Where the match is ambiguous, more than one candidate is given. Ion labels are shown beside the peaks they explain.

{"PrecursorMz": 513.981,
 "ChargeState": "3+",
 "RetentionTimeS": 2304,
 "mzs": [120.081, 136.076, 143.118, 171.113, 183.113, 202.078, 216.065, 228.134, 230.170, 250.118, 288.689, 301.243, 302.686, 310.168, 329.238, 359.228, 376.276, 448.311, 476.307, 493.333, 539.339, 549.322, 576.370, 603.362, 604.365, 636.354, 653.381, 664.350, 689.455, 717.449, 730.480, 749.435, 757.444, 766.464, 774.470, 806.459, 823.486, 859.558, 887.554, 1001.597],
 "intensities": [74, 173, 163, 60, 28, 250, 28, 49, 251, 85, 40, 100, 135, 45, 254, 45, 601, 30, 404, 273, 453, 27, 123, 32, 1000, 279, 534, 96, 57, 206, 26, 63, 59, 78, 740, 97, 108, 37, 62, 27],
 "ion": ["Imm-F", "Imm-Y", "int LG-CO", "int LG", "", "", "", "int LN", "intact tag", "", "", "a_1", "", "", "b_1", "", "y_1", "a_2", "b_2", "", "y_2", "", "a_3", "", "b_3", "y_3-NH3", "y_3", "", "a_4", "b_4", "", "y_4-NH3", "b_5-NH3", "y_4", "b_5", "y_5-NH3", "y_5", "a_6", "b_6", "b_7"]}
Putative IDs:
1. [TMT6plex]-VFQLGLNYK[TMT6plex] (0.99)
PTMs: a TMT 6/10/11-plex tag on the N-terminus and a TMT 6/10/11-plex tag on K9; Formula: C68[13C]8H120N14[15N]2O17; Explained intensity: 85%; Bonds covered: 8 of 8

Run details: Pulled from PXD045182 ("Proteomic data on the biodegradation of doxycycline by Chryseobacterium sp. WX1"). Sample source (organism): Chryseobacterium sp. P567. Sample details: strain: WX1; material: cells; time: 24 h; medium: doxycycline degradation medium. Protease: trypsin. Note that the data were acquired on Orbitrap Exploris 480 with HCD fragmentation.